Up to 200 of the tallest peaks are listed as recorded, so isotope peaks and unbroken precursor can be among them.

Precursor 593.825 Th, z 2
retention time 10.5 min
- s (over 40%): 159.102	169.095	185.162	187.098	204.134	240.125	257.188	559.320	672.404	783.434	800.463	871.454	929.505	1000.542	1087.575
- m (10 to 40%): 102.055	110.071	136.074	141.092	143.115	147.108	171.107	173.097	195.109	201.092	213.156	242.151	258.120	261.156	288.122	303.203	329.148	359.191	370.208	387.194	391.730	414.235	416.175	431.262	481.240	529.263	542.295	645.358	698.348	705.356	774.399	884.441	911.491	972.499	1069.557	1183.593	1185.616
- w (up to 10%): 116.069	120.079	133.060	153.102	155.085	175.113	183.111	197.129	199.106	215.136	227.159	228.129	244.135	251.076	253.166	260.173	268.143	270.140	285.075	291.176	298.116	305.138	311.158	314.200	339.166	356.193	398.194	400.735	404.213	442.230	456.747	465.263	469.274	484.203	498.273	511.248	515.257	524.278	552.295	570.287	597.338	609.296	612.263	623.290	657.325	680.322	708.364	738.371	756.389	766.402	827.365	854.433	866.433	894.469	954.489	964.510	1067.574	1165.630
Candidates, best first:
  VSAEQLQQVGK (prob. 99%)
Molecular formula: C50H87N15O18
Intensity explained: 46%
Bond coverage: 9 of 10
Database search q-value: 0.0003
Residues whose order the peaks leave open: G10-K11
Ions assigned: 672.40 [y6+]; 1087.58 [y10+]; 1000.54 [y9+]; 204.13 [y2+]; 800.46 [y7+]; 929.51 [y8+]; 559.32 [y5+]; 169.10 [b2-H2O+]; 783.43 [y7-NH3+]; 303.20 [y3+]; 431.26 [y4+]; 542.30 [y5-NH3+]; 911.49 [y8-H2O+]; 102.06 [Imm-E]; 414.24 [y4-NH3+]; 370.21 [int(QLQ)]; 329.15 [int(AEQ)]; 1069.56 [y10-H2O+]; 884.44 [b8+]; 242.15 [int(QL)]; 416.18 [int(SAEQ)]; 756.39 [b7+]; 866.43 [b8-H2O+]; 469.27 [int(LQQV)]; 356.19 [int(QQV)]; 442.23 [int(AEQL)]; 400.74 [y7++]; 456.75 [y8-NH3++]; 738.37 [b7-H2O+]

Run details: The digesting enzyme was trypsin.